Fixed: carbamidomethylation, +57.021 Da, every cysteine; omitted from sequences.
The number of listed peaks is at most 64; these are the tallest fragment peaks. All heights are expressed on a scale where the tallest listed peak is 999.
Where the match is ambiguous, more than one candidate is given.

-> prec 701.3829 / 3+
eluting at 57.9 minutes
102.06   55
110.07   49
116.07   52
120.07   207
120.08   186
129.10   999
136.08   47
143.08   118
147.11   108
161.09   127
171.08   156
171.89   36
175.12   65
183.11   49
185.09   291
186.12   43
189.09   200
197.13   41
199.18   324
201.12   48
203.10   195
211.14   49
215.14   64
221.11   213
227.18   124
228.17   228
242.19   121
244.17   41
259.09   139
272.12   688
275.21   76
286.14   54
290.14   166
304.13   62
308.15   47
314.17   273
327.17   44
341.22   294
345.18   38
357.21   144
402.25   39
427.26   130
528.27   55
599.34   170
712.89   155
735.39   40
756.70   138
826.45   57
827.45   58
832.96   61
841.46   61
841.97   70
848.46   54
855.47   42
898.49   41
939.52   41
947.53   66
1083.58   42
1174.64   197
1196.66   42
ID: VKEEIIDAIRQELSGISTT 0.99
Modified residues: none
Monoisotopic mass: 2101.1267 Da
Precursor error: +0.1 ppm
From protein: Ena/VASP-like protein (EVL, Q9UI08)
Organism: Homo sapiens
Order taken from the database: V1-K2, E4-I5, I6-D7, I9-E12, L13-G15
Fragment ions: y1-H2O at 102.06, y1 at 120.07, y2-H2O at 203.10, b2-NH3 at 211.14, y2 at 221.11, b2 at 228.17, y3-H2O at 290.14, y3 at 308.15, internal SGIS at 345.18, b3 at 357.21, b5 at 599.34, b12^2+ at 712.89, b7 at 827.45, b15-NH3^2+ at 832.96, b15^2+ at 841.46, b8 at 898.49

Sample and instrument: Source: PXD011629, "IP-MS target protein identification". Sample details: material: SDS-PAGE gel band of immunoprecipitate; treatment: immunoprecipitation with monoclonal antibody; extract: antibody pull-down, in-gel digest. Digestion was done with trypsin. Fragmentation = HCD.